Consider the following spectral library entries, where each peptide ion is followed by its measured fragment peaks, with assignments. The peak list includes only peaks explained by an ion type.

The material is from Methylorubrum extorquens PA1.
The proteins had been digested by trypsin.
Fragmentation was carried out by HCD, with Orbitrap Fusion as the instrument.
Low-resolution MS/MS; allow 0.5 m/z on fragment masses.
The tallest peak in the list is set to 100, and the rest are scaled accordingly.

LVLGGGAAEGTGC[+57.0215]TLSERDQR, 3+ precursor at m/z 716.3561
968.31/100 "y19^2"
911.69/87 "y18^2"
185.12/50 "a2"
790.76/49 "y14^2"
883.40/49 "y17^2"
213.10/43 "b2"
303.17/37 "y2"
690.57/29 "y12^2"
755.26/26 "y13^2"
854.66/19 "y16^2"
826.23/15 "y15^2"
645.84/12 "y19^3"
781.66/8 "y14-H2O^2 or y14-NH3^2"
503.77/7 "y13^3"
1017.47/6 "y20^2"
873.91/6 "y17-H2O^2"
286.06/6 "y2-NH3"
Assignment confidence: 99%

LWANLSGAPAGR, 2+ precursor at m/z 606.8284
615.31/100 "y7"
300.07/72 "b2"
913.52/60 "y10"
485.34/43 "b4"
400.28/33 "y4"
272.19/27 "a2"
842.59/25 "y9"
728.43/23 "y8"
528.40/20 "y6"
896.50/18 "y10-NH3"
159.09/18 "immonium W"
729.54/14 "y8 iso1"
371.17/13 "b3"
471.40/13 "y5"
796.48/13 "b8-NH3"
914.32/13 "y10 iso1"
468.20/12 "b4-NH3"
897.65/11 "y10-NH3 iso1"
616.16/11 "y7 iso1"
Assignment confidence: 99%

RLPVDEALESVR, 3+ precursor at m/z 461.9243
490.24/100 "y4"
603.35/71 "y5"
710.43/53 "b6"
581.40/50 "b5"
361.18/46 "y3"
781.49/40 "b7"
270.20/23 "b2"
466.35/22 "b4"
674.39/21 "y6"
175.09/21 "y1"
472.25/17 "y4-H2O"
491.27/16 "y4 iso1"
711.42/15 "b6 iso1"
582.41/13 "b5 iso1"
782.51/12 "b7 iso1"
604.30/10 "y5 iso1"
157.10/8 "y1-H2O"
291.11/8 "b5^2"
346.57/7 "b6-H2O^2"
682.43/7 "a6"
894.45/7 "b8"
Assignment confidence: 99%

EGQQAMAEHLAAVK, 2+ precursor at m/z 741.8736
733.14/100 "prec-H2O^2"
969.54/73 "y9"
1040.60/65 "y10"
838.55/55 "y8"
640.03/39 "y12-H2O^2"
147.04/39 "y1"
576.01/36 "y11-H2O^2"
970.63/34 "y9 iso1"
638.48/27 "y6"
425.17/23 "b4-H2O"
1041.68/21 "y10 iso1"
501.43/21 "y5"
129.14/20 "y1-H2O"
1168.63/18 "y11"
1169.44/16 "y11 iso1"
839.63/16 "y8 iso1"
246.19/16 "y2"
Assignment confidence: 99%